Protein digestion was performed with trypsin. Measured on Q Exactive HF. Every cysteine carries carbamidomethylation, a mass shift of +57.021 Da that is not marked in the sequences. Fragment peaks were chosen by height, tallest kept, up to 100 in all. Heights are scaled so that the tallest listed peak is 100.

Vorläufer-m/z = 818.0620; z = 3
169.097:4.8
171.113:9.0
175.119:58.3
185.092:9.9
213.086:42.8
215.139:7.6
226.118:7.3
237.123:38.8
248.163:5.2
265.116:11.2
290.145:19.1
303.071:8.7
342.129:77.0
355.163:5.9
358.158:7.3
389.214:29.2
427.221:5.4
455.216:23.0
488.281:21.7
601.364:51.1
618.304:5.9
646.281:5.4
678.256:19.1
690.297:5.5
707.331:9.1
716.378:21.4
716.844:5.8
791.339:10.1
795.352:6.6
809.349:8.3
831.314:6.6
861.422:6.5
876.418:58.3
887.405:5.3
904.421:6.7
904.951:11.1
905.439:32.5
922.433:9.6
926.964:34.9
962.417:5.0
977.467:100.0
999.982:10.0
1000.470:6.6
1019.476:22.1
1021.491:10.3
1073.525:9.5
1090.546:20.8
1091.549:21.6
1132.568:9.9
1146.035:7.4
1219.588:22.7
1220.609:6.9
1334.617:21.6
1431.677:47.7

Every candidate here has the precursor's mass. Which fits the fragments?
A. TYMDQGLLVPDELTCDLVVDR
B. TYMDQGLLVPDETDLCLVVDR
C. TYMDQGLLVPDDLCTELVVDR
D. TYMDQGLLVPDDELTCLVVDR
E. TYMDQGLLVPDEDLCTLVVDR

TYMDQGLLVPDELTCDLVVDR, choice A. Count of matched b and y ions: 15 for A, 13 for B, 12 for C, 12 for D and 13 for E.

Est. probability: 99%
Interpreted peaks:
171.11  internal-GL
175.12  y1
185.09  internal-PD-CO
213.09  internal-PD
215.14  internal-LT
237.12  a2
265.12  b2
290.15  y2
342.13  internal-PDE
358.16  internal-DEL
389.21  y3
488.28  y4
601.36  y5
678.26  b6-H2O
707.33  y12-H2O 2+
791.34  b7-H2O
809.35  b7
876.42  y7
904.42  b8-H2O
922.43  b8
977.47  y8
1021.49  b9
1073.53  y9-NH3
1090.55  y9
1091.55  y9 M+1
1219.59  y10
1334.62  y11
1431.68  y12